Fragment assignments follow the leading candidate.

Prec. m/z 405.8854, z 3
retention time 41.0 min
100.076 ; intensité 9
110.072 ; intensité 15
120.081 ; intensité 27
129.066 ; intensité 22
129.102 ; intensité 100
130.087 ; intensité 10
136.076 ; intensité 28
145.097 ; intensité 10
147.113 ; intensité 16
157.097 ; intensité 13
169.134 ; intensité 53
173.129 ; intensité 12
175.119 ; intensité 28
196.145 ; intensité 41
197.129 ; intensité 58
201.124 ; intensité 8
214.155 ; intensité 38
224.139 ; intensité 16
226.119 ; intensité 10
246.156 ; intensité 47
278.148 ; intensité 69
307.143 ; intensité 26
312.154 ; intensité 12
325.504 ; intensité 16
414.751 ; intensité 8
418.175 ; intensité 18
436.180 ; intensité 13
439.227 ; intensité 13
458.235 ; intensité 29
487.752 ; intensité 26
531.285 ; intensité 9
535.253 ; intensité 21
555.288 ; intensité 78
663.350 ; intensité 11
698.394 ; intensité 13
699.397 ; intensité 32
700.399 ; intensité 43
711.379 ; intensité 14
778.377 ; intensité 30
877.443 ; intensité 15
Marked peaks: y(1) +K = 147.113, y(2) +C[+57.0215] = 307.143, y(4) +VE = 535.253, y(5) +K = 663.350, y(6) +D = 778.377, y(7) +V = 877.443, y(7)^2 = 439.227, y(8)^2 +P = 487.752, y(8)^3 = 325.504, y(1)-H2O = 129.102, y(1)-NH3 = 130.087, y(3)-H2O = 418.175, b(2)-H2O = 224.139, a(2) = 214.155, internal-PVD = 312.154
Ranking:
1. QIPVDKVEC[+57.0215]K: 99%
PTMs: carbamidomethylation on C9
Elemental formula: C52H90N14O17S
Mass error: +1.2 ppm
Matched intensity: 35%
Measured neutral mass: 1214.634 Da
Residues the ladder does not order: Q1-I2, V7-E8

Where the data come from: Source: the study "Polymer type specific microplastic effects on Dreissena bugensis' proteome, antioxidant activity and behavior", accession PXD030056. The biological material was derived from Dreissena rostriformis bugensis. The proteins underwent trypsin digestion. Mass spectrometer used: Q Exactive HF-X.